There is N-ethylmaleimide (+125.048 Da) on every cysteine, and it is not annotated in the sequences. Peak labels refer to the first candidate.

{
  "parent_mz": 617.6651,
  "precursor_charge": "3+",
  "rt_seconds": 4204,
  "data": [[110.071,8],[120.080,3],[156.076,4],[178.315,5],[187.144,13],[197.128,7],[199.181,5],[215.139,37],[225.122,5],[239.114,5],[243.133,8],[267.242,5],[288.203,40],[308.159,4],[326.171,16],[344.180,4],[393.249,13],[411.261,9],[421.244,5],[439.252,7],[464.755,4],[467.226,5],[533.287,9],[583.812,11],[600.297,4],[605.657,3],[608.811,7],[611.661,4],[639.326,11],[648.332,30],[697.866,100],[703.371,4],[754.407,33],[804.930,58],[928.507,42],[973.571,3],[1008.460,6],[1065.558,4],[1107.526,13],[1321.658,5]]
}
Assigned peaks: 110.07 (H immonium); 215.14 (a2); 225.12 (b2-H2O); 239.11 (internal-TH); 243.13 (b2); 288.20 (y2); 326.17 (b3-H2O); 344.18 (b3); 439.25 (b4-H2O); 464.76 (y8^2); 467.23 (internal-VETH); 533.29 (y9^2); 583.81 (y10^2); 611.66 (p-H2O^3); 639.33 (y11-H2O^2); 648.33 (y11^2); 697.87 (y12^2); 754.41 (y13^2); 804.93 (y14^2); 928.51 (y8); 1065.56 (y9)
Peptide call: ELTIVETHPESIVDLR
Match confidence: firm
Not ruled out: -
Modified residues: none; Elemental formula: C81H135N21O28; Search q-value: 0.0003; Order not shown by the fragments: E1-L2, P9-D14, L15-R16

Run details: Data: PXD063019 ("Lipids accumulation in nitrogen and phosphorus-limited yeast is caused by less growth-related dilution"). The study's record names Yarrowia lipolytica and Rhodotorula toruloides. Conditions of this sample: strain: IFO0880; material: cells; method: label-free data-dependent acquisition, Orbitrap Fusion Lumos. Proteolytic enzyme: trypsin. These are HCD spectra.